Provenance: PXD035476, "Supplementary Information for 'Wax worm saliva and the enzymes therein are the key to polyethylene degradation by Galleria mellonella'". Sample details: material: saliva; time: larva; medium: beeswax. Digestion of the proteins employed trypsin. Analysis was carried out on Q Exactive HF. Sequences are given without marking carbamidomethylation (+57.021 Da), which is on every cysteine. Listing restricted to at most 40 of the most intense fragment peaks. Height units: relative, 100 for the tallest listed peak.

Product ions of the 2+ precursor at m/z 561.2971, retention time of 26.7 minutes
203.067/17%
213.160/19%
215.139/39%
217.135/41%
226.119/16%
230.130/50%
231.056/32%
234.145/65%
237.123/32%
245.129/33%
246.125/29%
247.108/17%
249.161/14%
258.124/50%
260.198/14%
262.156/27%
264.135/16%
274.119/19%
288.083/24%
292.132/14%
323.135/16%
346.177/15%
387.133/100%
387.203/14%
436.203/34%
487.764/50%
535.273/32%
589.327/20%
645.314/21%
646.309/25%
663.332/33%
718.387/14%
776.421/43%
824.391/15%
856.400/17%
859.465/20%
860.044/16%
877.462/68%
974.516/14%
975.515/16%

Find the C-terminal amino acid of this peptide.
It is lysine (K).

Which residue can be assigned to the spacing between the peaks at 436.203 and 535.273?
Between the peaks lies a gap of 99.070, matching valine (V), for which the residue mass is 99.068.

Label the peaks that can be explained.
y8	877.462
y2	234.145
y9++	487.764
y7	776.421
a2	217.135
int. TI	215.139
y4	436.203
b2	245.129
y6	663.332
y5	535.273
y6-NH3	646.309
int. SD	203.067
y9 isotope	975.515
b3	346.177
y9	974.516

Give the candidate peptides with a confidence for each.
FPTIQVSDSK, probability 0.99

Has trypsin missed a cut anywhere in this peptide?
No site was missed.

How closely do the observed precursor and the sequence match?
From the calculated m/z, 561.2955, an error of +2.9 ppm follows.